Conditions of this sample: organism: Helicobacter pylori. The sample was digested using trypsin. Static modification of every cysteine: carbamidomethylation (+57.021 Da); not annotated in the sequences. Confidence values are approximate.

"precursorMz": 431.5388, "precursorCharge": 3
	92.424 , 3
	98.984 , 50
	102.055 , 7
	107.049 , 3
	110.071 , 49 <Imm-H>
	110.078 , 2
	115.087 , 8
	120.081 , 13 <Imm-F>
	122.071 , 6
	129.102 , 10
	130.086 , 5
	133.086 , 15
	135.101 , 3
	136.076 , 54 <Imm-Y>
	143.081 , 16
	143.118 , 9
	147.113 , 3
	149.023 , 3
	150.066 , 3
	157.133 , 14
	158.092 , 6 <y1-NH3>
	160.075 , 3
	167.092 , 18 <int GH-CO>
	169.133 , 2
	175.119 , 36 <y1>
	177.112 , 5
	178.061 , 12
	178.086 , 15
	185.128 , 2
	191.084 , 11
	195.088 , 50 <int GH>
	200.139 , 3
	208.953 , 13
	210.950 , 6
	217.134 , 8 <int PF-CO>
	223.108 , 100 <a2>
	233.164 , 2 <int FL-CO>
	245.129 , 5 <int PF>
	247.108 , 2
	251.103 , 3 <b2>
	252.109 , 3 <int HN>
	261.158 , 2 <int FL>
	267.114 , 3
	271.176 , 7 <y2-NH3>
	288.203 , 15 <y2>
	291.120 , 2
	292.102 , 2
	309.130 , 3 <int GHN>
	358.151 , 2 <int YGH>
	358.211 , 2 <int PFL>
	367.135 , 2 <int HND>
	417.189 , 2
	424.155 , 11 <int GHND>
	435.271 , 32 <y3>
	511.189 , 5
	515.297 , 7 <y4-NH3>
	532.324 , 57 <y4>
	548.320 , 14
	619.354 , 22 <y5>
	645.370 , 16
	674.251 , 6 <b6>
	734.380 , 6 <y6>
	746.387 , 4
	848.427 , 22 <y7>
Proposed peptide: SYGHNDSPFLR
Probability correct: 0.99
Elemental formula: C57H81N17O18
Precursor mass error: +0.0 ppm
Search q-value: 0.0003
Neutral mass: 1291.595 Da
Stretches of unproven order: S1-Y2, G3-H4